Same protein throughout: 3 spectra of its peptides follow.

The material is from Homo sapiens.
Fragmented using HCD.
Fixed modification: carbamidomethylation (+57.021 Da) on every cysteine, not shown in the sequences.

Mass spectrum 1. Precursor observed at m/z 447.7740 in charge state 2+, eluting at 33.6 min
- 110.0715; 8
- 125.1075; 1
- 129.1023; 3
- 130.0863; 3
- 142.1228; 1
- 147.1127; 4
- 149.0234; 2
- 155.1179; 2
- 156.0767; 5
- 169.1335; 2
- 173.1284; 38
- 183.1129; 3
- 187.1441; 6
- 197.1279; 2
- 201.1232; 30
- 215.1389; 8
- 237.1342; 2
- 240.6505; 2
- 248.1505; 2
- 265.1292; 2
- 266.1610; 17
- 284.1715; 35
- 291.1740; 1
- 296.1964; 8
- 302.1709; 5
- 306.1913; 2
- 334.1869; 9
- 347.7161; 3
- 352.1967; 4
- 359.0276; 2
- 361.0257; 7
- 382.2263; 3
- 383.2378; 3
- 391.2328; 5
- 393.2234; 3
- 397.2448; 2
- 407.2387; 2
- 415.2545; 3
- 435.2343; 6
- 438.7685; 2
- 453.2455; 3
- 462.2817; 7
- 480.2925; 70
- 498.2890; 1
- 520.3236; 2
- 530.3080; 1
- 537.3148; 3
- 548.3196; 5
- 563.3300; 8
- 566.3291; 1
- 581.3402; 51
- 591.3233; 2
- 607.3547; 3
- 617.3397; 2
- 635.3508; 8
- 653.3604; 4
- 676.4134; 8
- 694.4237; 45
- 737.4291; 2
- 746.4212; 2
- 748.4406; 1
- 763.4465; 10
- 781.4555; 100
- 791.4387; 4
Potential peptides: {"ISITPVHK": "99%"}
Fragment assignments: 110.0715 [immonium H] | 129.1023 [y1-H2O] | 130.0863 [y1-NH3] | 147.1127 [y1] | 169.1335 [internal PV-CO] | 173.1284 [a2] | 183.1129 [b2-H2O] | 187.1441 [internal IT-CO] | 197.1279 [internal PV] | 201.1232 [b2] | 215.1389 [internal IT] | 237.1342 [internal VH] | 240.6505 [y4++] | 266.1610 [y2-H2O] | 284.1715 [y2] | 291.1740 [y5++] | 296.1964 [b3-H2O] | 302.1709 [internal SIT] | 334.1869 [internal PVH] | 347.7161 [y6++] | 382.2263 [y7-H2O++] | 383.2378 [y3] | 391.2328 [y7++] | 397.2448 [b4-H2O] | 415.2545 [b4] | 435.2343 [internal TPVH] | 438.7685 [p-H2O++] | 462.2817 [y4-H2O] | 480.2925 [y4] | 563.3300 [y5-H2O] | 581.3402 [y5] | 676.4134 [y6-H2O] | 694.4237 [y6] | 748.4406 [b7] | 763.4465 [y7-H2O] | 781.4555 [y7]

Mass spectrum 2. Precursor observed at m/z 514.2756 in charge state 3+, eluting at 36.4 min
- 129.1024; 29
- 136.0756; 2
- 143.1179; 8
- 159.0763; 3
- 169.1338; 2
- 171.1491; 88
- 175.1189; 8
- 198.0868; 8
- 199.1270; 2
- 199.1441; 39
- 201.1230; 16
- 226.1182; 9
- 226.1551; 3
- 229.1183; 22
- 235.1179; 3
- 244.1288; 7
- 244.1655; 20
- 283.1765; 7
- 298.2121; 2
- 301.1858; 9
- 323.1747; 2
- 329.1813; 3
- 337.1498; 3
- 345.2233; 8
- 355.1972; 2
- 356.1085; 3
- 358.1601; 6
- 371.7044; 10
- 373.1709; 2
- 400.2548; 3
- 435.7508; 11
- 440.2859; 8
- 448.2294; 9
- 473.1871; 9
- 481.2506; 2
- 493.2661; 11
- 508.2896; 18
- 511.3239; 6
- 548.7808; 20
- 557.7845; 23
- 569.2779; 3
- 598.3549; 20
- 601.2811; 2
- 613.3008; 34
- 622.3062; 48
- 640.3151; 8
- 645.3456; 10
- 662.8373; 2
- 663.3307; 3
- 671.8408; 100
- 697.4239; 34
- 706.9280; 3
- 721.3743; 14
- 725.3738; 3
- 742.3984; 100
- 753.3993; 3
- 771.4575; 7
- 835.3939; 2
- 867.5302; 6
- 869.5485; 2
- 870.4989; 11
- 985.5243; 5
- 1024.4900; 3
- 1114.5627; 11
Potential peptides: {"VVVEEDKPHYGLR": "99%"}
Fragment assignments: 136.0756 [immonium Y] | 171.1491 [a2] | 175.1189 [y1] | 199.1441 [b2] | 201.1230 [internal VE-CO] | 226.1551 [internal KP] | 229.1183 [internal VE] | 235.1179 [internal PH] | 244.1288 [internal DK] | 298.2121 [b3] | 323.1747 [y5++] | 345.2233 [y3] | 358.1601 [internal VEE] | 371.7044 [y6++] | 373.1709 [internal EDK] | 435.7508 [y7++] | 448.2294 [y11+++] | 473.1871 [internal VEED] | 481.2506 [y12+++] | 493.2661 [y8++] | 508.2896 [y4] | 548.7808 [y9-H2O++] | 557.7845 [y9++] | 613.3008 [y10-H2O++] | 622.3062 [y10++] | 645.3456 [y5] | 662.8373 [y11-H2O++] | 663.3307 [y11-NH3++] | 671.8408 [y11++] | 721.3743 [y12++] | 725.3738 [y6-NH3] | 742.3984 [y6] | 870.4989 [y7] | 985.5243 [y8] | 1114.5627 [y9]

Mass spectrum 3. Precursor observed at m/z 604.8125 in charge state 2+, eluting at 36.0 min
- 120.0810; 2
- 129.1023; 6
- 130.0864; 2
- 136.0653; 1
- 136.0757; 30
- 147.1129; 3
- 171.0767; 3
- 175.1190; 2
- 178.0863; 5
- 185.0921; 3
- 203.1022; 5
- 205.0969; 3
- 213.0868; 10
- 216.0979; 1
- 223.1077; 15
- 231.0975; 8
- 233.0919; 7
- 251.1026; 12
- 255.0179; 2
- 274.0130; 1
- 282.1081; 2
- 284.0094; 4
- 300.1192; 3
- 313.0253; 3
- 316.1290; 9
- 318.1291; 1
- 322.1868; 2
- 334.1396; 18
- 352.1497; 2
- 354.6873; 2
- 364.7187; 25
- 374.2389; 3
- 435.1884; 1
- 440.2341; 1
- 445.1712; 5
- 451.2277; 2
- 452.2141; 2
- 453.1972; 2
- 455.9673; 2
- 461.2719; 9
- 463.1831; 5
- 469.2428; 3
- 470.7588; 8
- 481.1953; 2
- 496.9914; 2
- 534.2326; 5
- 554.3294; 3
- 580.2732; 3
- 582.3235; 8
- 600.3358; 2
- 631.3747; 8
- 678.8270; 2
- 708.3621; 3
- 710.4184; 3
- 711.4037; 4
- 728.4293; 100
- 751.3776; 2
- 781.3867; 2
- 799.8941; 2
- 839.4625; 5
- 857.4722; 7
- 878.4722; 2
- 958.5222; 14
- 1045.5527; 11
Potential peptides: {"YSTEPGISNIK": "99%"}
Fragment assignments: 129.1023 [y1-H2O] | 130.0864 [y1-NH3] | 136.0757 [immonium Y] | 147.1129 [y1] | 203.1022 [internal TE-CO] | 213.0868 [internal TE-H2O] | 223.1077 [a2] | 231.0975 [internal TE] | 233.0919 [b2-H2O] | 251.1026 [b2] | 300.1192 [internal STE-H2O] | 318.1291 [internal STE] | 334.1396 [b3-H2O] | 352.1497 [b3] | 364.7187 [y7++] | 374.2389 [y3] | 453.1972 [a4] | 461.2719 [y4] | 463.1831 [b4-H2O] | 469.2428 [internal PGISN] | 470.7588 [y9-H2O++] | 481.1953 [b4] | 582.3235 [internal PGISNI] | 631.3747 [y6] | 710.4184 [y7-H2O] | 711.4037 [y7-NH3] | 728.4293 [y7] | 839.4625 [y8-H2O] | 857.4722 [y8] | 958.5222 [y9] | 1045.5527 [y10]

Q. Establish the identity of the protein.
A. Cancer/testis antigen 55 (CT55, Q8WUE5).

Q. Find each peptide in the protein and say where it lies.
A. VVVEEDKPHYGLR (78-90), YSTEPGISNIK (155-165), ISITPVHK (234-241).

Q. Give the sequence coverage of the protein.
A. 12% of the sequence (32 out of 264 residues).